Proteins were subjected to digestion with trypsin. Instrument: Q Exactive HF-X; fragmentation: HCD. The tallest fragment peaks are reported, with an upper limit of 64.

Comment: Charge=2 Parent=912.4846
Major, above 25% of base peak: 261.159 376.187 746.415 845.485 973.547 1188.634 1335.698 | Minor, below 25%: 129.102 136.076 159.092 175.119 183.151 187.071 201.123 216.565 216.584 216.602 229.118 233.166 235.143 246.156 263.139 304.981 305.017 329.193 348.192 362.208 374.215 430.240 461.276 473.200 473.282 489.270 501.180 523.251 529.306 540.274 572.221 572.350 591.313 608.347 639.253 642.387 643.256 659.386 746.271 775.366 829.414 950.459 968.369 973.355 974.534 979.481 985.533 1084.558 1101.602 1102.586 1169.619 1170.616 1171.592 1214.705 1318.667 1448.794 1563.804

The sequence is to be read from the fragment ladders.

The precursor's neutral mass is 1822.955 Da, given m/z 912.4846 and charge 2+.

y ions read from the C-terminal end; the starting point is water plus a proton (19.018):
y1 175.119: +156.101 = R
y2 246.156: +71.037 = A
y3 374.215: +128.059 = Q
y4 473.282: +99.067 = V
y5 572.350: +99.068 = V
y6 659.386: +87.036 = S
y7 746.415: +87.029 = S
y8 845.485: +99.070 = V
y9 973.547: +128.062 = Q
y10 1101.602: +128.055 = Q
y11 1188.634: +87.032 = S
y12 1335.698: +147.064 = F
y13 1448.794: +113.096 = L/I
y14 1563.804: +115.010 = D
End of the y ladder to MH+: 260.16 = a gap that could be F + L/I

The b ions, taken from the N-terminus, build up from a proton (1.007):
b2 261.159: +260.152 = a gap that could be F + L/I
b3 376.187: +115.028 = D
b4 489.270: +113.083 = L/I
b(n) 979.481: +490.211 = an unread stretch

What the steps support is <260.152>DLFSQQVSSVVQAR; they leave the rest open. Any L could be I.

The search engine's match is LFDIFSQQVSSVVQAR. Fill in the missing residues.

LF accounts for the 260.152 gap (calc. 260.152).
Its calculated mass is 1822.958 Da, and the precursor gives 1822.955.

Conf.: 0.99
Fragment matches:
175.119 y1
201.123 internal DI-CO
229.118 internal DI
233.166 a2
246.156 y2
261.159 b2
348.192 a3
374.215 y3
376.187 b3
461.276 a4
473.282 y4
489.270 b4
523.251 internal FDIF
572.350 y5
659.386 y6
746.415 y7
845.485 y8
973.547 y9
979.481 b8
1101.602 y10
1170.616 y11-H2O
1188.634 y11
1318.667 y12-NH3
1335.698 y12
1448.794 y13
1563.804 y14